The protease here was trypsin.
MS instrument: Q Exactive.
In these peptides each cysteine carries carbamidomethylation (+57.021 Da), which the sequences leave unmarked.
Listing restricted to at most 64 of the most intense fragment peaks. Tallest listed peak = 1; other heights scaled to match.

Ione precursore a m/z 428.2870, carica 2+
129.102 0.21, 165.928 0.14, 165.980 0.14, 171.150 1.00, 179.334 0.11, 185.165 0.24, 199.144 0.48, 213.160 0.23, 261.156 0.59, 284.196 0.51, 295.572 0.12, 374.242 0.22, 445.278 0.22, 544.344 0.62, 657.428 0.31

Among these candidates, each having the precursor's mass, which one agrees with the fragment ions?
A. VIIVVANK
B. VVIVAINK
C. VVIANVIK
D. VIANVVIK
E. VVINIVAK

Choose B, VVIVAINK.

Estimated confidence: 0.99
Peak assignments: 129.102 -> y1-H2O | 171.150 -> a2 | 185.165 -> internal VI-CO | 199.144 -> b2 | 213.160 -> internal VI | 261.156 -> y2 | 284.196 -> internal IVA | 374.242 -> y3 | 445.278 -> y4 | 544.344 -> y5 | 657.428 -> y6